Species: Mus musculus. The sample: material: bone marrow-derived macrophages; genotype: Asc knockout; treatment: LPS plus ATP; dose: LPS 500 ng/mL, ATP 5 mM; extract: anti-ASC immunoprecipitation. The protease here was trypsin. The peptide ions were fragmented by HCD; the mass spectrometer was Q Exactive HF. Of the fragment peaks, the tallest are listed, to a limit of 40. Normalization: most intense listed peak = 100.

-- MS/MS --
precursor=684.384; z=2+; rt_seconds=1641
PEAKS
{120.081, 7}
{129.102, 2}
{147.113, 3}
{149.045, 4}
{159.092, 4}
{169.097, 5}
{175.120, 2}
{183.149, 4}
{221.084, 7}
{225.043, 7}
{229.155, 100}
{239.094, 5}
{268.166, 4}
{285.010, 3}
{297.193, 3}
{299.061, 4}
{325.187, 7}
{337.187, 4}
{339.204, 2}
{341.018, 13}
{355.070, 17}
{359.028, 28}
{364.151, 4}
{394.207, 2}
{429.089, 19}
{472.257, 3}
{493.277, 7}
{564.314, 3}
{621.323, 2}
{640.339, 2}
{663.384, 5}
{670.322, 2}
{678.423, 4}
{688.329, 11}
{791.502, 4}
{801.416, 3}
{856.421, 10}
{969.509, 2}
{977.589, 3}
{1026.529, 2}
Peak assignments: y2 229.155 | b3 268.166 | b4 339.204 | b7 564.314 | b8 663.384 | b11 1026.529 | PAGV internal 325.187 | APAP internal 337.187 | FTD internal 364.151 | PAPAG internal 394.207 | PAGVF internal 472.257 | PAPAGV internal 493.277 | Imm-F 120.081
Peptide call: VAPAPAGVFTDIPI [85%]; none of these [15%]
Mods: none
Elemental formula: C65H102N14O18
Protein: Dihydrolipoyllysine-residue acetyltransferase component of pyruvate dehydrogenase complex, mitochondrial (Dlat, Q8BMF4)
Position in protein: 407-420
Cleavage: one end was not made by the enzyme